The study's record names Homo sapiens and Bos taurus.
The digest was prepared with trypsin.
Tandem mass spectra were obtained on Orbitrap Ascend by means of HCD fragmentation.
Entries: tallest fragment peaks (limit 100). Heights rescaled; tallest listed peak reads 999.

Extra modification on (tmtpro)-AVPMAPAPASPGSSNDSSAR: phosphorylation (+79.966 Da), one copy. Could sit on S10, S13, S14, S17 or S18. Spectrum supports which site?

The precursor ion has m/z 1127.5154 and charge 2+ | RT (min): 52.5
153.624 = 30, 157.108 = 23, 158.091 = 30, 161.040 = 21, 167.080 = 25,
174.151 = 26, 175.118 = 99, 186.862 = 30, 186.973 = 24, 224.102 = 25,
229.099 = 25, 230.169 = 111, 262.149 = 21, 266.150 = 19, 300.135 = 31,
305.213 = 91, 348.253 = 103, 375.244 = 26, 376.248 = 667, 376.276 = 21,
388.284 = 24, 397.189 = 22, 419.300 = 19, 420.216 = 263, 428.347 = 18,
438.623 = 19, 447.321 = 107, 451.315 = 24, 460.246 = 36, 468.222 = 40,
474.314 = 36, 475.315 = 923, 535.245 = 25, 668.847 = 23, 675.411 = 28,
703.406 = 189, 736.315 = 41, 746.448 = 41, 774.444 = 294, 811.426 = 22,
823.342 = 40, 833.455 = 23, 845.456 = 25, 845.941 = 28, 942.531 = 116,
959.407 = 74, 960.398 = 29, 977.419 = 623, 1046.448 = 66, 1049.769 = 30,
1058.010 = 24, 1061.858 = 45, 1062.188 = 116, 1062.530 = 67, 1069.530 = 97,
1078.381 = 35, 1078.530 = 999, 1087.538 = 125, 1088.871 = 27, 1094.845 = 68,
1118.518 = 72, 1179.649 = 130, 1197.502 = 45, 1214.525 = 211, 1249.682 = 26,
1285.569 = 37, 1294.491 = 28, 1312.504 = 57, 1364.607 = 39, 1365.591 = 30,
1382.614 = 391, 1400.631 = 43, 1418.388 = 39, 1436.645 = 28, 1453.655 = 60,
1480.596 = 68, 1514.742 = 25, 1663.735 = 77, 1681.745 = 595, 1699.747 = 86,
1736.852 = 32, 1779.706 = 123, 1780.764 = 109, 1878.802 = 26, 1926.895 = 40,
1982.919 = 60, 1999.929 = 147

The fragment evidence, y8 at 823.342 and y10 at 977.419, agrees with S10 but not with S13. The ions y7 at 736.315, y8 at 823.342 and y10 at 977.419 fit S10 and not S14. For y4 at 420.216, y7 at 736.315 and y10 at 977.419, S10 gives a match and placement on S17 gives none. (tmtpro)-AVPMAPAPAS(ph)PGSSNDSSAR, modified at S10.

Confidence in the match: 0.99
Fragment annotation:
157.108: y1-18
158.091: y1-17
175.118: y1
229.099: internal-PM
266.150: internal-PAP
300.135: internal-PMA
305.213: cleaved tag
348.253: a1
376.248: b1
397.189: internal-PMAP
420.216: y4
447.321: a2
468.222: internal-PMAPA
475.315: b2
535.245: y5
675.411: a4
703.406: b4
736.315: y7
746.448: a5
774.444: b5
823.342: y8
942.531: b7
959.407: y10-18
960.398: y10-17
977.419: y10
1046.448: y11-98
1078.530: p-98(2+)
1118.518: p-18(2+)
1179.649: b10-98
1214.525: y13-98
1285.569: y14-98
1294.491: y13-18
1312.504: y13
1382.614: y15-98
1453.655: y16-98
1480.596: y15
1681.745: y18-98
1736.852: b16-98
1779.706: y18
1878.802: y19